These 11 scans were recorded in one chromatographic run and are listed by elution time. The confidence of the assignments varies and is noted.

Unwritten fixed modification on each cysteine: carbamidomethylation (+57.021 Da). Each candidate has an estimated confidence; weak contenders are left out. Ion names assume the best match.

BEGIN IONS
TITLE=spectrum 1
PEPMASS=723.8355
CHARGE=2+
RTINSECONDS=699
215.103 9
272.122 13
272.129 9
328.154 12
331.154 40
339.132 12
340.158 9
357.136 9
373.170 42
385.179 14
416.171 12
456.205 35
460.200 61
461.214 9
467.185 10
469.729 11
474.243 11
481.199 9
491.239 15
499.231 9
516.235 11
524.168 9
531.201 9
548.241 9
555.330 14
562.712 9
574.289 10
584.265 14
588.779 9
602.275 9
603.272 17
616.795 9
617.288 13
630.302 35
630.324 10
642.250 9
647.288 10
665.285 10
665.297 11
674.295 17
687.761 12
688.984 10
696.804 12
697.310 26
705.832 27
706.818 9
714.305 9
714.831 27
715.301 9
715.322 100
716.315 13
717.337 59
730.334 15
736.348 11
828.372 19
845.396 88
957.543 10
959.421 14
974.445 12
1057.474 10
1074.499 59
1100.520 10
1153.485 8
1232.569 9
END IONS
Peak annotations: 331.154 y3 +N(-nh3)SK, 460.200 y4 +E, 630.302 y6 +GI, 717.337 y7 +S, 845.396 y8 +Q, 1074.499 y10 +TQ, 1232.569 y12 +GT, 616.795 y12^2, 674.295 y13^2 +D, 215.103 b2 +VD, 272.122 b3 +G, 373.170 b4 +T, 602.275 b6 +TQ, 730.334 b7 +Q, 828.372 y8-NH3, 1057.474 y10-NH3, 665.297 y13-H2O^2, 456.205 b5-H2O, 584.265 b6-H2O, 714.831 precursor-H2O^2, 715.322 precursor-NH3^2
Likeliest peptide: VDGTTQQSGIEN(-nh3)SK
Certainty: 0.75

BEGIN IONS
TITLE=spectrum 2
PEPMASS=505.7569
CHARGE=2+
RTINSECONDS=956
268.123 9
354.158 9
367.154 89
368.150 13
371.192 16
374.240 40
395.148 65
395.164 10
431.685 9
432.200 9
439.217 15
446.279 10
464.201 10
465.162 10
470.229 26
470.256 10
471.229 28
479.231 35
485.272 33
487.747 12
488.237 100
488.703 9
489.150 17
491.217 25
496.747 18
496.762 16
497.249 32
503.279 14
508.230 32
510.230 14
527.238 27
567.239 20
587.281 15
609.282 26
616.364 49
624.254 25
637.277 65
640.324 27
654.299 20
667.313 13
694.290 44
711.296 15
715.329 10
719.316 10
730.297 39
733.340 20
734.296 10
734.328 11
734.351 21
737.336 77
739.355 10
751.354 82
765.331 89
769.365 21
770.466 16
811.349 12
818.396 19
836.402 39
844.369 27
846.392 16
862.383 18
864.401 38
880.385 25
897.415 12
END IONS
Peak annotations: 374.240 y4, 503.279 y5 +E, 616.364 y6 +L, 769.365 y7 +E(al), 897.415 y8 +Q, 395.148 b3 +LQE(al), 508.230 b4 +L, 637.277 b5 +E, 694.290 b6 +G, 765.331 b7 +A, 864.401 b8 +V, 485.272 y5-H2O, 751.354 y7-H2O, 880.385 y8-NH3, 846.392 b8-H2O, 367.154 a3, 609.282 a5, 737.336 a7, 836.402 a8, 496.747 precursor-H2O^2, 497.249 precursor-NH3^2, 371.192 internal LEGA
Likeliest peptide: LQELEGAVK, carrying an aluminium ion in place of three protons (+23.958 Da) at an undetermined site
Certainty: 0.90
Organism: Homo sapiens

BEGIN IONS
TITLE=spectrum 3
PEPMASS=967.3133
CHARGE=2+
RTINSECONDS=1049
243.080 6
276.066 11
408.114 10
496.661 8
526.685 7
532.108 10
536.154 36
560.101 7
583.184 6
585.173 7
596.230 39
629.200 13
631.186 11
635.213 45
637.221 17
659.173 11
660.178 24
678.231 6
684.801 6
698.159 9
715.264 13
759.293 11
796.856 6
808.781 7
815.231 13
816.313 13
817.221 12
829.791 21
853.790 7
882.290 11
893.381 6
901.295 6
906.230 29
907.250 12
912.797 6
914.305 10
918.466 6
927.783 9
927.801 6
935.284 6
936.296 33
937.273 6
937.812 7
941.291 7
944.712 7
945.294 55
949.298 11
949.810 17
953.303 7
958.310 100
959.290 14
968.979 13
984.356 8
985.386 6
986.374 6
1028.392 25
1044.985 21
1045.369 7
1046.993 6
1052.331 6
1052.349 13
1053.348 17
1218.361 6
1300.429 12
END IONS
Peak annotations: 596.230 y4, 759.293 y5 +Y, 816.313 y6 +G, 1052.349 y8 +PD(al), 526.685 y8^2, 829.791 y13^2, 276.066 b2 +CD, 536.154 b4 +ME, 635.213 b5 +V, 882.290 b7 +SC, 937.273 y7-H2O, 958.310 precursor-H2O^2
Likeliest peptide: CDMEVSCPDGYTCCR + an aluminium ion in place of three protons (+23.958 Da) (site open)
Certainty: 0.90
Organism: Homo sapiens

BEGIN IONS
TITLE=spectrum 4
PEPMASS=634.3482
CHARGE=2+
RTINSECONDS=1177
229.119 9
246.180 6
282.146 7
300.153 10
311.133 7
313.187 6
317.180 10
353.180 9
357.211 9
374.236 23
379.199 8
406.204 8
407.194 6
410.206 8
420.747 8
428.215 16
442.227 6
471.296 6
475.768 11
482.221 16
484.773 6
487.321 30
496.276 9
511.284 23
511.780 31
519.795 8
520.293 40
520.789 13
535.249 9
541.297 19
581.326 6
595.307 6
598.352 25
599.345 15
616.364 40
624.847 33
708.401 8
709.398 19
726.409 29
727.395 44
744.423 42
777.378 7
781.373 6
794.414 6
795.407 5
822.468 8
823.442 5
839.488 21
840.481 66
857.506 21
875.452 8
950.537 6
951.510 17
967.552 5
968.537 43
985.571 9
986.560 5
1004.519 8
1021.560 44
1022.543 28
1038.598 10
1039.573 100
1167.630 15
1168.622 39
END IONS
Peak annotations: 246.180 y2 +VK, 374.236 y3 +Q, 487.321 y4 +L, 616.364 y5 +E, 727.395 y6 +Q(-nh3), 840.481 y7 +L, 420.747 y7^2, 968.537 y8 +Q, 484.773 y8^2, 1039.573 y9 +A, 520.293 y9^2, 1168.622 y10 +E, 229.119 b2 +VE, 300.153 b3 +A, 428.215 b4 +Q, 541.297 b5 +L, 781.373 b7 +Q(-nh3)E, 357.211 y3-NH3, 598.352 y5-H2O, 599.345 y5-NH3, 709.398 y6-H2O, 822.468 y7-H2O, 823.442 y7-NH3, 950.537 y8-H2O, 951.510 y8-NH3, 475.768 y8-H2O^2, 1021.560 y9-H2O, 1022.543 y9-NH3, 511.284 y9-H2O^2, 511.780 y9-NH3^2, 282.146 b3-H2O, 410.206 b4-H2O, 1004.519 b9-H2O, 313.187 internal AQL, 353.180 internal QLQ(-nh3), 442.227 internal EAQL, 482.221 internal QLQ(-nh3)E
Likeliest peptide: VEAQLQ(-nh3)ELQVK
Certainty: 0.70

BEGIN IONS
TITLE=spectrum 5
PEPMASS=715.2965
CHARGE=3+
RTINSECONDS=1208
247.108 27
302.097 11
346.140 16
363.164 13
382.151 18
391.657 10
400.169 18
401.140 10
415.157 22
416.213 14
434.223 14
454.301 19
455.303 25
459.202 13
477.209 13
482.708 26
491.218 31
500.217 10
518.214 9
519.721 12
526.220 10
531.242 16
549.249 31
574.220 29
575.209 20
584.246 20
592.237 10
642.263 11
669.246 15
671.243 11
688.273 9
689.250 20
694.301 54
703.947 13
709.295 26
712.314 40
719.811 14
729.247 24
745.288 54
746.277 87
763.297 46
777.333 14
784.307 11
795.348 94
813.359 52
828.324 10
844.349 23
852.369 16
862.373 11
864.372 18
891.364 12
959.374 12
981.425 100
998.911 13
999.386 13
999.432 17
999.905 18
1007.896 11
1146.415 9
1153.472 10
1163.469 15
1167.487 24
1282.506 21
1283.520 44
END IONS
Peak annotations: none
Likeliest peptide: unknown

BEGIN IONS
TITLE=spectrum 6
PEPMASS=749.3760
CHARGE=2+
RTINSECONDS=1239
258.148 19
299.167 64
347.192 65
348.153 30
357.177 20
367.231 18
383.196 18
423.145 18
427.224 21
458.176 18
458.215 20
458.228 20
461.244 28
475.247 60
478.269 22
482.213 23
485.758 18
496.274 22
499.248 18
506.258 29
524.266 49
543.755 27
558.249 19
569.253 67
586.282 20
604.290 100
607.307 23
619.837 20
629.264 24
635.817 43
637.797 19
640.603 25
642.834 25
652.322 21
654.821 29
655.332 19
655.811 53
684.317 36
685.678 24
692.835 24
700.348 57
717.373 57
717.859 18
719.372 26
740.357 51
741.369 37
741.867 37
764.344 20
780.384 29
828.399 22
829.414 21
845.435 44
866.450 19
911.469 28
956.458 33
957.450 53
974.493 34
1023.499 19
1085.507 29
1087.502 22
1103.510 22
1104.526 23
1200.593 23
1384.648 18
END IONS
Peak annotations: none
Likeliest peptide: no reliable match

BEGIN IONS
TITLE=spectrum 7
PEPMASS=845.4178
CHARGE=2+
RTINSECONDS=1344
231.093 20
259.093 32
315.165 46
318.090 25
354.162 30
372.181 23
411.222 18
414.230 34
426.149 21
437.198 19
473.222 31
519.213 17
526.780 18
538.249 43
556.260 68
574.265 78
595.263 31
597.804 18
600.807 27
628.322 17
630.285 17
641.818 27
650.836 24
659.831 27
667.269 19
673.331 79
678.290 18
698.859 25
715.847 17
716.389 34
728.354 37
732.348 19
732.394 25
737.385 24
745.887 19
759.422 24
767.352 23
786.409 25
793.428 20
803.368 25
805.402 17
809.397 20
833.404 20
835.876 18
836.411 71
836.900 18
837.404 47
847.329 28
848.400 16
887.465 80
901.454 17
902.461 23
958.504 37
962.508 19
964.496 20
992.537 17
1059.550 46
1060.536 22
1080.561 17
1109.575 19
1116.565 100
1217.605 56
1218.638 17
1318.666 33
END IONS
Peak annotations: 315.165 y3 +AN(-nh3)K, 414.230 y4 +V, 673.331 y6 +VC, 786.409 y7 +I, 887.465 y8 +T, 958.504 y9 +A, 1059.550 y10 +T, 1217.605 y12 +TG, 1318.666 y13 +T, 659.831 y13^2, 716.389 y14^2 +L, 259.093 b2 +EE, 372.181 b3 +L, 473.222 b4 +T, 574.265 b5 +T, 732.348 b7 +GT, 803.368 b8 +A, 1116.565 b11 +TIV, 600.807 y12-NH3^2, 650.836 y13-H2O^2, 354.162 b3-H2O, 556.260 b5-H2O, 836.411 precursor-H2O^2, 836.900 precursor-NH3^2
Likeliest peptide: EELTTGTATIVCVAN(-nh3)K
Certainty: 0.75

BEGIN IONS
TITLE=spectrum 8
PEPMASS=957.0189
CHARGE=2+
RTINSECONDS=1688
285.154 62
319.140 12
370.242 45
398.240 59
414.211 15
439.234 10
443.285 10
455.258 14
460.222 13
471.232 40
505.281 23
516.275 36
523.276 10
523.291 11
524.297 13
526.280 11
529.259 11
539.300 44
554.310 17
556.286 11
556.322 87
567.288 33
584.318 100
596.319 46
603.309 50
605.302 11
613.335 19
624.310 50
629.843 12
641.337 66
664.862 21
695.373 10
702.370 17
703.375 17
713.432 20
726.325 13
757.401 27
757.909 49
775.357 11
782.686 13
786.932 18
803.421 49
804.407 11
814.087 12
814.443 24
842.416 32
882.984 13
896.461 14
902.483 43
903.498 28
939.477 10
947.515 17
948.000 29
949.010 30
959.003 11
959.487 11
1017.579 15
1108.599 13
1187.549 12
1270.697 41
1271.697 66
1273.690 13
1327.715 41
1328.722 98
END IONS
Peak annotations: none
Likeliest peptide: unidentified

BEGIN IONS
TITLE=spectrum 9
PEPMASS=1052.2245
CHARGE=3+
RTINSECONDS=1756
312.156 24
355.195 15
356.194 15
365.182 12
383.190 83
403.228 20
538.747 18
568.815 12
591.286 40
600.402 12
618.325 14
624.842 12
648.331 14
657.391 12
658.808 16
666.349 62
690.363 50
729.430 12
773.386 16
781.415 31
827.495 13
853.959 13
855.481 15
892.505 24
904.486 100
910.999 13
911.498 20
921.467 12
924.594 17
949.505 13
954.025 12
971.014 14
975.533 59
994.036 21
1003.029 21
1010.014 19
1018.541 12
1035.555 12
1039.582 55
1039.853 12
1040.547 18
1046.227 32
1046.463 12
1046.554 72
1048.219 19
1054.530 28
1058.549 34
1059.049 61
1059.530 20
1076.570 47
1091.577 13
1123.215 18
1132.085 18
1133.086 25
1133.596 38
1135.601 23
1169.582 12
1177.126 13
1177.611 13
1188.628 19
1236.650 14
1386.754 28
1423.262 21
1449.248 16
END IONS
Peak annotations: 591.286 y5, 690.363 y6 +V, 904.486 y8 +TI, 975.533 y9 +A, 1076.570 y10 +T, 1133.596 y11 +G, 1010.014 y19^2, 1058.549 y20^2 +P, 1132.085 y21^2 +F, 1188.628 y22^2 +L, 1386.754 y26^2, 312.156 b3 +DPV, 383.190 b4 +A, 666.349 b7 +PSV, 892.505 b9 +LL, 1039.582 b10 +F, 853.959 b16^2, 1059.530 y10-NH3, 1236.650 y23-NH3^2, 365.182 b4-H2O, 648.331 b7-H2O, 1003.029 b19-NH3^2, 355.195 a4, 1046.227 precursor-H2O^3, 1046.554 precursor-NH3^3, 1059.049 y20^2 M+1
Likeliest peptide: DPVAPSVLLFPPSKEELTTGTATIVCVANK
Certainty: 0.90
PTMs: only the fixed ones; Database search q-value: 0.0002

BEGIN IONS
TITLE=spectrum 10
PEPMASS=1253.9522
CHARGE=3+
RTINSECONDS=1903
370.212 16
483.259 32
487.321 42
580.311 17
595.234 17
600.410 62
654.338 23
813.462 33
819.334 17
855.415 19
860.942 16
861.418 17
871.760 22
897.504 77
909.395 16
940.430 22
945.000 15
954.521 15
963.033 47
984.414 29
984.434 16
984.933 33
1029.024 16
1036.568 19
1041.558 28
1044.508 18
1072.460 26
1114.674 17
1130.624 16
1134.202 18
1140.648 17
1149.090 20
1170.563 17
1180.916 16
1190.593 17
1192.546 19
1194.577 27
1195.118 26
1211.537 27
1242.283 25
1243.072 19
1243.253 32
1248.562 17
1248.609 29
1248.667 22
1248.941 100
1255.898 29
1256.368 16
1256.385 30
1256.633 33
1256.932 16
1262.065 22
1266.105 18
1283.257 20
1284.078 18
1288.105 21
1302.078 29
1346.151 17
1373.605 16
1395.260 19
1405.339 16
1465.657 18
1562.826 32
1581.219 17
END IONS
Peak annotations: 487.321 y4, 600.410 y5 +L, 813.462 y15^2, 897.504 y17^2 +PA, 963.033 y18^2 +M, 1036.568 y19^2 +F, 483.259 b5, 580.311 b6 +P, 855.415 b9 +GMS, 984.434 b10 +E, 1373.605 b14, 954.521 y18-NH3^2
Likeliest peptide: APISNPGMSEAGNFGGNSFMPAN(deam)GLTVAQNQVLNLIK
Certainty: 0.50
Runners-up: APISNPGMSEAGNFGGNSFMPANGLTVAQN(deam)QVLNLIK, 0.15; APISNPGMSEAGNFGGNSFMPANGLTVAQ(deam)NQVLNLIK, 0.10
Too few site-determining ions to place the modification firmly.

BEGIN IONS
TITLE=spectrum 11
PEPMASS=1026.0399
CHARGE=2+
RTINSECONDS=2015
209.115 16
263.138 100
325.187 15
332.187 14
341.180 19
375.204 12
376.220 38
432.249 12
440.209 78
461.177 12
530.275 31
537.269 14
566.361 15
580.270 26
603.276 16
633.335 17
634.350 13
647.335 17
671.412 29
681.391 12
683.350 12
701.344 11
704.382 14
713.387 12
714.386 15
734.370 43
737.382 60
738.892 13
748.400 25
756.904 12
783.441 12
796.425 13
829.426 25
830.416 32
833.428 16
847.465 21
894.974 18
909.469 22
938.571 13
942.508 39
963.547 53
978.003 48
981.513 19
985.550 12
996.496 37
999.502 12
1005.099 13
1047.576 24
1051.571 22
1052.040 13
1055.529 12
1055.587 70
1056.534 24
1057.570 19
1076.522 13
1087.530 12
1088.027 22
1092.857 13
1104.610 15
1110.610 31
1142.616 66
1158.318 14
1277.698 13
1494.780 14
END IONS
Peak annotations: 263.138 y2 +PF, 376.220 y3 +L, 909.469 y8, 996.496 y9 +S, 375.204 b3 +FLN, 829.426 b8, 942.508 b9 +L, 1055.587 b10 +I, 1142.616 b11 +S, 683.350 b7-H2O, 1494.780 b15-H2O, 325.187 internal LNP, 647.335 internal PSVSYL
Likeliest peptide: FLNPAGTQLISPSVSYLPF
Certainty: 0.90
PTMs: none; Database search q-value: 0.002; Organism: Homo sapiens

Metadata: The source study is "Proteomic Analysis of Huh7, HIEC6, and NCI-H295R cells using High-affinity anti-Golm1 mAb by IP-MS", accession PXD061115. Sample origin: Homo sapiens. Cell lysates immunoprecipitated with anti-Golm1 mAb or IgG on beads, eluted, digested for proteomics; LC-MS/MS on Bruker timsTOF. Experimental condition: strain: NCI-H295R; treatment: control IgG pull-down; extract: immunoprecipitation. Proteolysis was carried out with trypsin. MS instrument: Bruker Daltonics timsTOF series.